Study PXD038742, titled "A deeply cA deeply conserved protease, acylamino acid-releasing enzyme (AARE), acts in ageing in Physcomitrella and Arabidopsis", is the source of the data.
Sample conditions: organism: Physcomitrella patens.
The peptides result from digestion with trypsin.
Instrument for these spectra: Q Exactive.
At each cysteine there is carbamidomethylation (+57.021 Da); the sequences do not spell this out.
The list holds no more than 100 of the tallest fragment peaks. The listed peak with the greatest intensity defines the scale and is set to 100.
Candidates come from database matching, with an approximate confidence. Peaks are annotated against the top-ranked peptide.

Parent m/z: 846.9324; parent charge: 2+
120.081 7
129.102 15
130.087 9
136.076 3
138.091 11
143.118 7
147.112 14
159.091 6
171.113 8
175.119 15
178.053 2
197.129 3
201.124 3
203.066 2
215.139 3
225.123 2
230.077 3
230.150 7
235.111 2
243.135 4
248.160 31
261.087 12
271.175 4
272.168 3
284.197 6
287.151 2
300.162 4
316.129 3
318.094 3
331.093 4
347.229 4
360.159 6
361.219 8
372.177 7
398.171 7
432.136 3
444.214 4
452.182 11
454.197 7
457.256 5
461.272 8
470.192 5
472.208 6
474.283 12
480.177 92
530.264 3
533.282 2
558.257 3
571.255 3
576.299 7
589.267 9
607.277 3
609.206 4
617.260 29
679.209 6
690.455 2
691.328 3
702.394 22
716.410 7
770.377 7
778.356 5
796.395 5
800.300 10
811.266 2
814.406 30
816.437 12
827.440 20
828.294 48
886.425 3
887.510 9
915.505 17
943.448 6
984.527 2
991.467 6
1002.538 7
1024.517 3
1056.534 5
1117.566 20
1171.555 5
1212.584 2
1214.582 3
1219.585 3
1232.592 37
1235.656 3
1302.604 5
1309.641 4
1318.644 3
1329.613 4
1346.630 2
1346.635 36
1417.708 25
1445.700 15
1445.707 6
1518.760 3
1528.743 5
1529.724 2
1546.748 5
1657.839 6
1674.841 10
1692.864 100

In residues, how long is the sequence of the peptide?
Number of residues: 15.

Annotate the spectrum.
147.112 y1; 248.160 y2; 347.229 y3; 461.272 y4; 576.299 y5; 691.328 y6; 778.356 y7; 991.467 y9; 1219.585 y11; 171.113 b2; 474.283 b4; 702.394 b6; 816.437 b7; 915.505 b8; 1002.538 b9; 1117.566 b10; 1232.592 b11; 1346.635 b12; 1445.700 b13; 1546.748 b14; 129.102 y1-H2O; 130.087 y1-NH3; 230.150 y2-H2O; 457.256 b4-NH3; 984.527 b9-H2O; 1214.582 b11-H2O; 1329.613 b12-NH3; 1528.743 b14-H2O; 1529.724 b14-NH3; 143.118 a2; 887.510 a8; 1318.644 a12; 1417.708 a13; 1518.760 a14; 1692.864 parent; 318.094 int. SDD; 432.136 int. SDDN; 120.081 imm. F

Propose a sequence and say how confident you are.
1) GIFRLDNVSDDNVTK (confidence 99%)

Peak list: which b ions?
b2, b4, b6, b7, b8, b9, b10, b11, b12, b13 and b14.